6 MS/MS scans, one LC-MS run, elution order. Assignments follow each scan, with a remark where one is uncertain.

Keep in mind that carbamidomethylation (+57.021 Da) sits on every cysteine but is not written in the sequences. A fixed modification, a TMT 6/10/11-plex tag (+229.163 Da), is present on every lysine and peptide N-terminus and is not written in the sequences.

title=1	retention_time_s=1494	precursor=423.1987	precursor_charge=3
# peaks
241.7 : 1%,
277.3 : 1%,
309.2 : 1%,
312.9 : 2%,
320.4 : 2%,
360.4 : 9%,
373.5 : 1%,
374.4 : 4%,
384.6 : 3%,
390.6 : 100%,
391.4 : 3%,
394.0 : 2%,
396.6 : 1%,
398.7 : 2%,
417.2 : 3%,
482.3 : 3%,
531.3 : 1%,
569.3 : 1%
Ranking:
* SCS(ph)AAGLHR 55%
* S(ph)CSAAGLHR 40%
The doubt is over which residue is modified.
Observed mass: 1266.574 Da
Fragment ions for the first candidate:
| m/z | ion |
|---|---|
| 390.6 | prec-H3PO4+++ |
| 417.2 | prec-H2O+++ |
| 384.6 | b5-H2O++ |
| 482.3 | y4 |
| 312.9 | y6++ |

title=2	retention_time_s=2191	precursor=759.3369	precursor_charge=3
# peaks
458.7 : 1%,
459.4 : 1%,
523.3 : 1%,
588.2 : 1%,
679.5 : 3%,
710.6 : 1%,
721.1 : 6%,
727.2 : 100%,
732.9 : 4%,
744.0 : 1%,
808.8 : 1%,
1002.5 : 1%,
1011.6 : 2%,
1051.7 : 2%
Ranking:
* EKAEEEGGS(ph)EEEGSDR 80%
* EKAEEEGGSEEEGS(ph)DR 10%
The doubt is over which residue is modified.
Observed mass: 2274.989 Da
Fragment ions for the first candidate:
| m/z | ion |
|---|---|
| 679.5 | b9-H3PO4++ |
| 1051.7 | b15++ |

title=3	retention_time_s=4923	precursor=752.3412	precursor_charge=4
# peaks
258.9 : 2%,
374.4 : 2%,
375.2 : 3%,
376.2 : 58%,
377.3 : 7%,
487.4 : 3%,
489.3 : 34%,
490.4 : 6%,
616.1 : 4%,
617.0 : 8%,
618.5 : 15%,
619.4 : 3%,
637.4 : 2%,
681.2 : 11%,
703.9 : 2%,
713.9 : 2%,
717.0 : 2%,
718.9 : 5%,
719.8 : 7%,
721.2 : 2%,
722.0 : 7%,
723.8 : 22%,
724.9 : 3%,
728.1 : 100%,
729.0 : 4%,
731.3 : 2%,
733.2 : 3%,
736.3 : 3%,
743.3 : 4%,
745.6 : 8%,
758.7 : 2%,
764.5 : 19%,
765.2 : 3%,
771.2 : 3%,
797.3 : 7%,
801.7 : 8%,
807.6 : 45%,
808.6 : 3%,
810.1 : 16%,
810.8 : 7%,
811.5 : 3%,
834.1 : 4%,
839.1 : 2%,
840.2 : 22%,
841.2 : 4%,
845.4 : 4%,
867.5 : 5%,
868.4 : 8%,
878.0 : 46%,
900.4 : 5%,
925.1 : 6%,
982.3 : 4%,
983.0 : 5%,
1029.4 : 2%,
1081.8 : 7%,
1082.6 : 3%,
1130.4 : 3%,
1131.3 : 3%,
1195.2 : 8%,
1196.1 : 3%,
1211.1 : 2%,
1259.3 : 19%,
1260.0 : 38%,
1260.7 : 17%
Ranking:
* KGAEEEEEEEDDDS(ph)EEEIK 99%
Modified residues: phosphorylation on S14; Observed mass: 3005.336 Da; Order not shown by the fragments: K1-E8, D13-E16
Fragment ions:
| m/z | ion |
|---|---|
| 728.1 | prec-H3PO4++++ |
| 376.2 | y1 |
| 1260.0 | b17++ |
| 489.3 | y2 |
| 810.1 | b10++ |
| 618.5 | y3 |
| 681.2 | b8++ |
| 745.6 | b9++ |
| 1195.2 | b16++ |
| 377.3 | y1 isotope |
| 490.4 | y2 isotope |
| 925.1 | b12++ |
| 867.5 | b11++ |
| 619.4 | y3 isotope |

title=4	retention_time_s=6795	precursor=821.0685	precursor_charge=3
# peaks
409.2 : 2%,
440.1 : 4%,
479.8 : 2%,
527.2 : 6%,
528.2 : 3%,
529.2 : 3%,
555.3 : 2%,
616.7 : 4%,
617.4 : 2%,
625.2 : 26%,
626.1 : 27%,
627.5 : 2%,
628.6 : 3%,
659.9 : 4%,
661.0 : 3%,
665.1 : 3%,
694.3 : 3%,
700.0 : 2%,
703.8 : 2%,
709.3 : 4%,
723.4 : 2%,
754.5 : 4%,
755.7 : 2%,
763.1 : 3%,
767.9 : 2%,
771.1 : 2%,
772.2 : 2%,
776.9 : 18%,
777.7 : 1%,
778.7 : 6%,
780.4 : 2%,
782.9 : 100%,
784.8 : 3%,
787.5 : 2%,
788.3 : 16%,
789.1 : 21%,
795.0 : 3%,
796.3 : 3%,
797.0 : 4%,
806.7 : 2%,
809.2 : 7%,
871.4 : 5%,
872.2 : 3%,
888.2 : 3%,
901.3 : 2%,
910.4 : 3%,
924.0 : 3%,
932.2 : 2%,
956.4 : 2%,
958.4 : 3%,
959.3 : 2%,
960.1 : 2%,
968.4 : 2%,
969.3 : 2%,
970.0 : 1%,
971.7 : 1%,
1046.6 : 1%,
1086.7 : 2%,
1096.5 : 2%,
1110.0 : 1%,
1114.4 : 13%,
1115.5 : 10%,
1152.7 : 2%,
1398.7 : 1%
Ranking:
* LGGAVEDSSS(ph)PPSTLNLSGAHR 85%
* LGGAVEDSSSPPS(ph)TLNLSGAHR 5%
The doubt is over which residue is modified.
Modified residues: phosphorylation on S10; Observed mass: 2460.184 Da; Order not shown by the fragments: L1-D7, S9-S10, P12-L15, N16-L17, G19-R22
Fragment ions for the first candidate:
| m/z | ion |
|---|---|
| 625.2 | y12++ |
| 788.3 | prec-H3PO4+++ |
| 1114.4 | b10-H3PO4 |
| 1115.5 | b10-H3PO4 isotope |
| 527.2 | y5 |
| 871.4 | b7 |
| 754.5 | y7 |
| 440.1 | y4 |
| 659.9 | y13-H3PO4++ |
| 958.4 | b8 |
| 755.7 | y7 isotope |
| 1152.7 | y11 |
| 959.3 | b8 isotope |

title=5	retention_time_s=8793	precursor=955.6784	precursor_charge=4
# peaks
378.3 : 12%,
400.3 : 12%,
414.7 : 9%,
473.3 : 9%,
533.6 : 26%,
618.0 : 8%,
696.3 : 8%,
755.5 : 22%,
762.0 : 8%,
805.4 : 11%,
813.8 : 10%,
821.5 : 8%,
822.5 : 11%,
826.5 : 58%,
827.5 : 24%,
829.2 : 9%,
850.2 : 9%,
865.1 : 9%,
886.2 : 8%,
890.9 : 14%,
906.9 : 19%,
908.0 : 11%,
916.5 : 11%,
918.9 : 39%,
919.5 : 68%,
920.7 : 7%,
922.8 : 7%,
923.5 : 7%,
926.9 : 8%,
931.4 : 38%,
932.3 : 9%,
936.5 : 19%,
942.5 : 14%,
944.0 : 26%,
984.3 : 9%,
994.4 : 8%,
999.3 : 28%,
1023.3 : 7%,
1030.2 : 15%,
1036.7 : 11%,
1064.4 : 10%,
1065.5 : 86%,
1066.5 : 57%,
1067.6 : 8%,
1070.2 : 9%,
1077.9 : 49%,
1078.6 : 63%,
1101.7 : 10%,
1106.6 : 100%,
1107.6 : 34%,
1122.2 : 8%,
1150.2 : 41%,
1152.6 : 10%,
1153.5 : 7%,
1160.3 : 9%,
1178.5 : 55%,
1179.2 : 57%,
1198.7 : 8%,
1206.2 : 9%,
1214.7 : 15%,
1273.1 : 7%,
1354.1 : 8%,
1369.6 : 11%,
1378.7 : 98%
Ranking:
* GGPEGGAAPAAPCAAGSGPADTEMEEVFDHGS(ph)PGK 90%
Modified residues: phosphorylation on S32; Observed mass: 3818.684 Da; Order not shown by the fragments: G1-A7, P12-A15, P19-D21, M24-K35
Fragment ions:
| m/z | ion |
|---|---|
| 1106.6 | y18++ |
| 1065.5 | b11 |
| 919.5 | y24+++ |
| 826.5 | b8 |
| 1066.5 | b11 isotope |
| 1178.5 | y20++ |
| 1077.9 | y17++ |
| 1150.2 | y19++ |
| 931.4 | prec-H3PO4++++ |
| 827.5 | b8 isotope |
| 755.5 | b7 |
| 936.5 | y14++ |
| 994.4 | b10 |
| 821.5 | y12++ |
| 886.2 | y13++ |
| 923.5 | b9 |

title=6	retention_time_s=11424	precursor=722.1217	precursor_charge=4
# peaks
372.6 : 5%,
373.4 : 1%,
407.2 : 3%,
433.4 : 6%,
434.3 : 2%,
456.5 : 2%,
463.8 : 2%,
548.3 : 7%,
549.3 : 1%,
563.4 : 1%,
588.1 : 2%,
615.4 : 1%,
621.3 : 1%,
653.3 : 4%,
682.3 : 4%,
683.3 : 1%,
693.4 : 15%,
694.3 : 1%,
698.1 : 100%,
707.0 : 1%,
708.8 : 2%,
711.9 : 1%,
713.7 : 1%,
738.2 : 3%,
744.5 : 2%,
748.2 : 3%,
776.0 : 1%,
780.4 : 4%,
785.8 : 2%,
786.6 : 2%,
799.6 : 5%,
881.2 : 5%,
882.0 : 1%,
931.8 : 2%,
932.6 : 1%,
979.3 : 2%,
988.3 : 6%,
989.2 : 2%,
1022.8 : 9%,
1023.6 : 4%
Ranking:
* DKPMYDEIFYTLS(ph)PVDGK 90%
Modified residues: phosphorylation on S13; Observed mass: 2884.458 Da; Order not shown by the fragments: D1-Y10, P14-V15, G17-K18
Fragment ions:
| m/z | ion |
|---|---|
| 698.1 | prec-H3PO4++++ |
| 1022.8 | b13-H3PO4++ |
| 548.3 | y3 |
| 433.4 | y2 |
| 988.3 | b12++ |
| 881.2 | b10++ |
| 407.2 | y6-H3PO4++ |
| 931.8 | b11++ |
| 463.8 | y7-H3PO4++ |
| 744.5 | y5 |
| 434.3 | y2 isotope |
| 549.3 | y3 isotope |

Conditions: Sample organism: Mus musculus. Sample details: material: striatum; treatment: L-DOPA; extract: phosphopeptide enrichment (Fe-NTA). Enzymatic digestion was performed using trypsin. Data were collected with CID fragmentation on Orbitrap Fusion. Low-resolution MS/MS; allow 0.5 m/z on fragment masses.